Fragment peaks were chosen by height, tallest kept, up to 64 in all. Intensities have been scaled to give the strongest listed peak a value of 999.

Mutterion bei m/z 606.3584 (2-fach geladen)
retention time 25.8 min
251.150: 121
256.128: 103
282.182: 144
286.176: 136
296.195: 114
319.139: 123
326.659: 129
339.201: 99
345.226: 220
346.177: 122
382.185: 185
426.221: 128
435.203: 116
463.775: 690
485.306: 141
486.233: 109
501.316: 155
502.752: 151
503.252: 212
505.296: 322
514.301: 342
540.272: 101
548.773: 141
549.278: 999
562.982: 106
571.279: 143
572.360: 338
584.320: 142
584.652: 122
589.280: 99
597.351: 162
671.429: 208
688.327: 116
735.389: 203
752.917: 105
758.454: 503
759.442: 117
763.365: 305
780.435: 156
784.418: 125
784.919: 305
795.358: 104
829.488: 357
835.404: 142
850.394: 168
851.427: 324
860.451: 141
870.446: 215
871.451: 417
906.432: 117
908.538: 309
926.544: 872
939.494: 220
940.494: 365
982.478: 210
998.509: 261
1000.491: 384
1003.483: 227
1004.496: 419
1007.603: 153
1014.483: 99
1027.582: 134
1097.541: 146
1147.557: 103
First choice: LATPASVAALAAR 99%
Modified residues: none
Intensity explained: 33%
Bond coverage: 7 of 12
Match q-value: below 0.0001
Source protein: WD domain G-beta repeat/PBS lyase HEAT-like repeat protein (MXAN_0142, Q1DFZ8)
Fragment ions:
  256.128 int PAS
  286.176 b3
  463.775 y10^2
  501.316 y5
  505.296 y11-18^2
  514.301 y11^2
  572.360 y6
  597.351 precursor-18^2
  671.429 y7
  758.454 y8
  829.488 y9
  908.538 y10-18
  926.544 y10
  1027.582 y11

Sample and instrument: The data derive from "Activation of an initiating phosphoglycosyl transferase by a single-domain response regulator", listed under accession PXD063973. The specimen is from Myxococcus xanthus DK 1622. Sample conditions: strain: DK1622 background; material: cells. The proteins underwent trypsin digestion. The spectra come from Orbitrap Exploris 480, and fragmentation was by HCD.